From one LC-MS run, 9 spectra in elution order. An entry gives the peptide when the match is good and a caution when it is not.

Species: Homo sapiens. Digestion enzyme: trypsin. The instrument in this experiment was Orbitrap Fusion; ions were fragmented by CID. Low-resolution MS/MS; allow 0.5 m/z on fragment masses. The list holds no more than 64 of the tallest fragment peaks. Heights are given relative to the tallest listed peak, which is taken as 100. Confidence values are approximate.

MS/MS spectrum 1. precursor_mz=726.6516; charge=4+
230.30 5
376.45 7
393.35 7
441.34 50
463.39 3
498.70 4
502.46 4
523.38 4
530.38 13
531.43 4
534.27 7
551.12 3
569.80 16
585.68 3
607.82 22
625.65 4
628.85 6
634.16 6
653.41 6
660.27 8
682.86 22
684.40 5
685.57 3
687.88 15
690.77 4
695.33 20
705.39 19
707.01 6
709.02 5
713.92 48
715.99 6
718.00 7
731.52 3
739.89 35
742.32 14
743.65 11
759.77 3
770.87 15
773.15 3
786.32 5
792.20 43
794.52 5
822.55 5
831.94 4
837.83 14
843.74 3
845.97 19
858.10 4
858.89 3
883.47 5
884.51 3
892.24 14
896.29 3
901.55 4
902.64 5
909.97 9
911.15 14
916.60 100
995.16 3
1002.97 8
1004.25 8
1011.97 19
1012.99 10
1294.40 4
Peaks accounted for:
y1	376.45
b1	393.35
y2	523.38
b2	530.38
b2 iso1	531.43
y6++	569.80
b6++	607.82
y8++	682.86
y9++	739.89
b4	742.32
b9++	770.87
y15+++	792.20
b11++	883.47
y12++	902.64
b12-H2O++	909.97
b14++	1011.97
Top hit: (tmt)-YHPDK(tmt)NPDNPEAADK(tmt)FK(tmt) with an M+1 precursor [0.15] or (tmt)-YHPDK(tmt)N(deam)PDNPEAADK(tmt)FK(tmt) [0.10] or (tmt)-YHPDK(tmt)NPDN(deam)PEAADK(tmt)FK(tmt) [0.05]

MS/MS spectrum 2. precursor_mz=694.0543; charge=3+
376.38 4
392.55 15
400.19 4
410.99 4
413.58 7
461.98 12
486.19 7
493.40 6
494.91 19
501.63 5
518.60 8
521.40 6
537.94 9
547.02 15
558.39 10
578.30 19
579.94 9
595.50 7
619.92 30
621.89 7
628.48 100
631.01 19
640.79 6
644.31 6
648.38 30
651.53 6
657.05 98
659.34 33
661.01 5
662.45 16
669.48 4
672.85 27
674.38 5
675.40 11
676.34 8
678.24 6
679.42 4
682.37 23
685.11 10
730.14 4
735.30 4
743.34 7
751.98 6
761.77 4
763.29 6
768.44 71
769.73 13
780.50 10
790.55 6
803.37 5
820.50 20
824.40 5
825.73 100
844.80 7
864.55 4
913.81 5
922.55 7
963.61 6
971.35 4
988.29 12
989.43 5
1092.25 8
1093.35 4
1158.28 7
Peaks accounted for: -
Top hit: not identified

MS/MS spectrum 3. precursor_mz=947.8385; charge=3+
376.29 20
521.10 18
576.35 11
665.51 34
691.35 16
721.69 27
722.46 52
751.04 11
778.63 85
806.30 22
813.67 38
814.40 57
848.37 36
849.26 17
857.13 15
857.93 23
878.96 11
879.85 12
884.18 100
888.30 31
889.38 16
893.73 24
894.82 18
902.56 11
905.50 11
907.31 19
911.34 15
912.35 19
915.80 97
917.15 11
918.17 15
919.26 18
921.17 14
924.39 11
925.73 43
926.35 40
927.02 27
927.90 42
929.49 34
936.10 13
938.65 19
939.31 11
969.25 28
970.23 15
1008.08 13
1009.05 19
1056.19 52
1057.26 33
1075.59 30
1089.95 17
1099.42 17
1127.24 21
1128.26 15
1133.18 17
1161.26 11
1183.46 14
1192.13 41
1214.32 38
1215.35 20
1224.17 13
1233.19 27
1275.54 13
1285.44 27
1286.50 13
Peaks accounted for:
b10++	721.69
b11++	778.63
y5	806.30
b12++	814.40
b13-H2O++	848.37
b13++	857.13
b5	888.30
b5 iso1	889.38
y6	969.25
y6 iso1	970.23
b16-H2O++	1009.05
y7	1056.19
y7 iso1	1057.26
b17++	1075.59
y8	1127.24
y8 iso1	1128.26
b18++	1133.18
b19++ or b8-NH3	1183.46
y9	1214.32
y9 iso1	1215.35
b20++	1233.19
y10	1285.44
y10 iso1	1286.50
Top hit: (tmt)-HVVWHPSQELLASASYDDTVK(tmt) with an M+1 precursor [0.99]
Mods: a TMT 6/10/11-plex tag on the N-terminus and a TMT 6/10/11-plex tag on K21; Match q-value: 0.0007; Species: Homo sapiens

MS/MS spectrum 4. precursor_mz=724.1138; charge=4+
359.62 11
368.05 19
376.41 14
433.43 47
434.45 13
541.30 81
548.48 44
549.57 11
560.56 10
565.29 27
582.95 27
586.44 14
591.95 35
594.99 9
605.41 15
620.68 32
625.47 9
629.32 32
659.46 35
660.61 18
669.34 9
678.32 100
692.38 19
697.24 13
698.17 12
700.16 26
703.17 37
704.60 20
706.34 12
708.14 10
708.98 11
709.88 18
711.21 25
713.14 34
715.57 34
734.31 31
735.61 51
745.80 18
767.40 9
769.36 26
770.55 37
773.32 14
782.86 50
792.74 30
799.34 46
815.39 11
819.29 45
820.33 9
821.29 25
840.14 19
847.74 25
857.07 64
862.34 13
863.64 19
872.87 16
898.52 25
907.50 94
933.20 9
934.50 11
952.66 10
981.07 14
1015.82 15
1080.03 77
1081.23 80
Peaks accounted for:
y1	376.41
y2	433.43
y2 iso1	434.45
y3	548.48
y3 iso1	549.57
b3	560.56
b4	659.46
b4 iso1	660.61
b11++	713.14
y4	734.31
y10++	735.61
b12++	769.36
y12++	799.34
b13++ or b5	819.29
y13++	857.07
y5	863.64
y14++	907.50
y15++	981.07
Top hit: (tmt)-TQTVC(cam)NFTDGALVQHQ(deam)EWDGK(tmt) [0.60] or (tmt)-TQTVC(cam)NFTDGALVQHQEWDGK(tmt) with an M+1 precursor [0.20] or (tmt)-TQTVC(cam)NFTDGALVQ(deam)HQEWDGK(tmt) [0.10]

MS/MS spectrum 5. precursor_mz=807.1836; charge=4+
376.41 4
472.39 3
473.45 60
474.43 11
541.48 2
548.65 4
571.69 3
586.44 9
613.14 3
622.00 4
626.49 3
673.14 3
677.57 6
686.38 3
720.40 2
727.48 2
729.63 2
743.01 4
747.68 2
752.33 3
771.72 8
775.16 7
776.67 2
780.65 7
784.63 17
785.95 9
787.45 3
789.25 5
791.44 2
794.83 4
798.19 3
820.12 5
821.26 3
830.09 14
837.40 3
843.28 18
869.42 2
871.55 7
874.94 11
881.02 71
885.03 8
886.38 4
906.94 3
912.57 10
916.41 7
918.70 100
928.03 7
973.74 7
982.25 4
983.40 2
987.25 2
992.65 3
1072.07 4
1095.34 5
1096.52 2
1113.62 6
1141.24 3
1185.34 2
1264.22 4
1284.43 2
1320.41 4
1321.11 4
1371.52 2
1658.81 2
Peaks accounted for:
y1	376.41
y2	473.45
y3	586.44
y10++	784.63
b5	787.45
y11++	820.12
b14++	830.09
y6	871.55
y22-H2O+++ or y22-NH3+++	912.57
b6	916.41
y13++	928.03
y14++	992.65
b20++	1264.22
b14	1658.81
Top hit: (tmt)-DEAQNEGPATESEAPLK(tmt)EDGLLPK(tmt) [0.99]
Mods: a TMT 6/10/11-plex tag on the N-terminus, a TMT 6/10/11-plex tag on K17 and a TMT 6/10/11-plex tag on K24; Precursor error: +1.0 ppm; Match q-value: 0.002; Species: Homo sapiens

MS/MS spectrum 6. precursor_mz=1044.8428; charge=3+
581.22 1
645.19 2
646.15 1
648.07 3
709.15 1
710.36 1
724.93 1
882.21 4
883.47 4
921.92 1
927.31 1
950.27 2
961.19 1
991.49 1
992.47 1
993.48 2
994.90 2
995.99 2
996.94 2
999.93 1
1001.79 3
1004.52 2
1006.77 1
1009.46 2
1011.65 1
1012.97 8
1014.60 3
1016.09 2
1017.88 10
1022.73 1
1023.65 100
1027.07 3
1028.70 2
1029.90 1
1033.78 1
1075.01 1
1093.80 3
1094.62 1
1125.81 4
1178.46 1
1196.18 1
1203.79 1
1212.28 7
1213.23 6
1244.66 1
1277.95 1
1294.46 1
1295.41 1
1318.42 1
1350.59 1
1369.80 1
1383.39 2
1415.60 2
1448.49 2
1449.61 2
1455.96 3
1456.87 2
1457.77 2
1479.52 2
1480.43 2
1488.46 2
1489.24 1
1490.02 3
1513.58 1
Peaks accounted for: -
Top hit: (tmt)-TYSWDNAQVILVGN(deam)K(tmt)C(cam)DM(ox)EEER [0.40] or (tmt)-TYSWDNAQ(deam)VILVGNK(tmt)C(cam)DM(ox)EEER [0.05] or (tmt)-TYSWDN(deam)AQVILVGNK(tmt)C(cam)DM(ox)EEER [0.05] or (tmt)-TYSWDNAQVILVGNK(tmt)C(cam)DM(ox)EEER with an M+1 precursor [0.05]

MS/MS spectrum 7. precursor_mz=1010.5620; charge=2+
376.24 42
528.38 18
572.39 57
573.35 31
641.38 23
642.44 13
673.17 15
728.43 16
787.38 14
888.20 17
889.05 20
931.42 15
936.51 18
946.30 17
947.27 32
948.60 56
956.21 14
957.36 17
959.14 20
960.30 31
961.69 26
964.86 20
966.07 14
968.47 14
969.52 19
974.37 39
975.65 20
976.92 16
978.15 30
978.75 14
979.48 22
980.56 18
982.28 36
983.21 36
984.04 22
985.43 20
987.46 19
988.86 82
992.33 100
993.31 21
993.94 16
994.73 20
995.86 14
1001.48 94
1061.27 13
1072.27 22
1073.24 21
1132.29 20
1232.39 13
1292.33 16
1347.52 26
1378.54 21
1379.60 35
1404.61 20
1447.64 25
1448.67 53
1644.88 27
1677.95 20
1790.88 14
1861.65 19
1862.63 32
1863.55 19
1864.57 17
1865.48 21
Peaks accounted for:
y1	376.24
b3	528.38
y3	572.39
b4	641.38
y4	673.17
b5	728.43
b6	888.20
y6-NH3 or a7	931.42
y6	948.60
precursor-H2O++	1001.48
b9	1232.39
b10	1347.52
y10	1379.60
b11	1448.67
b13	1644.88
y13	1677.95
Top hit: (tmt)-LGQLSC(cam)ALC(cam)N(deam)TPVK(tmt) [0.90]
Mods: a TMT 6/10/11-plex tag on the N-terminus, carbamidomethylation on C6, carbamidomethylation on C9, deamidation on N10 and a TMT 6/10/11-plex tag on K14; Precursor error: +9.7 ppm; Species: Homo sapiens

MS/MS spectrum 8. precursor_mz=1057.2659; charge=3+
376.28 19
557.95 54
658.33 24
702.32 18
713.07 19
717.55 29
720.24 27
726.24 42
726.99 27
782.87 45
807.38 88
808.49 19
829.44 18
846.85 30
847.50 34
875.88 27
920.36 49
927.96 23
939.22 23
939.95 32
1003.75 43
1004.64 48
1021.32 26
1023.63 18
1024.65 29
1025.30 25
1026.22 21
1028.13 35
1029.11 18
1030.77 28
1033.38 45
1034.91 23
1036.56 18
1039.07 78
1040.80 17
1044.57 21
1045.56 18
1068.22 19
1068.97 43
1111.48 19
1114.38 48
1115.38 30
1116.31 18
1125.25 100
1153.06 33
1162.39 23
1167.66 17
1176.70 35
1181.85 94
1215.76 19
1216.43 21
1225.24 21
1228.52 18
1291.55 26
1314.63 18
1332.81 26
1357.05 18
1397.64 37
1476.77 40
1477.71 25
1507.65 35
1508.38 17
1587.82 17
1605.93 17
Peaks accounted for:
y1	376.28
b6++	557.95
y4-H2O	702.32
y4	720.24
b9++	726.24
b10++	782.87
y5	807.38
y5 iso1	808.49
b3	829.44
b11++	847.50
b12++	875.88
y6	920.36
y14++	927.96
b13++	939.95
b14++	1003.75
y16++	1028.13
y7	1033.38
b15++	1068.97
b6	1114.38
b6 iso1	1115.38
b16++	1125.25
y8	1162.39
b17++	1181.85
b18++	1225.24
y9	1291.55
b8	1314.63
b20++	1332.81
b21++	1397.64
y11	1476.77
y11 iso1	1477.71
Top hit: (tmt)-LK(tmt)EGLDISHLQGQEELLSSQEK(tmt) with an M+1 precursor [0.98]
Mods: a TMT 6/10/11-plex tag on the N-terminus, a TMT 6/10/11-plex tag on K2 and a TMT 6/10/11-plex tag on K22; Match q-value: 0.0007; Species: Homo sapiens

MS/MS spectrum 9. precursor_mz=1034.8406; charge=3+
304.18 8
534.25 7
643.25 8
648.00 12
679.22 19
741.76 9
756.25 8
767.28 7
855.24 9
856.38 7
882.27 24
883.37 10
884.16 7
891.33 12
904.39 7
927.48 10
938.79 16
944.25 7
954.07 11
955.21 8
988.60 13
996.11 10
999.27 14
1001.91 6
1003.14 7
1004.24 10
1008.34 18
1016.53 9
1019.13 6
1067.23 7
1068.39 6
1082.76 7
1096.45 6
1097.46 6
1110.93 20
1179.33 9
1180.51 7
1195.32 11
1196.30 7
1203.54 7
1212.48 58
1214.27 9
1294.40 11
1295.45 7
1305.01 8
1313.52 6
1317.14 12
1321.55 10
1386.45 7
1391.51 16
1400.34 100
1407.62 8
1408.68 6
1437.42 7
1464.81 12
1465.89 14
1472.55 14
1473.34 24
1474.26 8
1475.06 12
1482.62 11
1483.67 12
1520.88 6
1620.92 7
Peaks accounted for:
y2	304.18
y5	679.22
y10++	741.76
b4	767.28
b5	882.27
b5 iso1	883.37
y13++	904.39
y7 or y14++	954.07
b6	996.11
b7	1067.23
y17++	1110.93
b8-NH3	1179.33
b8-NH3 iso1	1180.51
b17-H2O++	1203.54
b17++	1212.48
y8-NH3	1294.40
y20++	1305.01
y21++	1386.45
b20++	1400.34
y9-H2O	1407.62
b21++	1464.81
y10	1482.62
y10 iso1	1483.67
b12	1620.92
Top hit: (tmt)-TYSWDNAQ(deam)VILVGNK(tmt)C(cam)DMEDER [0.35] or (tmt)-TYSWDNAQ(deam)VLLVGNK(tmt)C(cam)DMEDER [0.35] or (tmt)-TYSWDN(deam)AQVILVGNK(tmt)C(cam)DMEDER [0.15] or (tmt)-TYSWDNAQVILVGNK(tmt)C(cam)DMEDER with an M+1 precursor [0.10]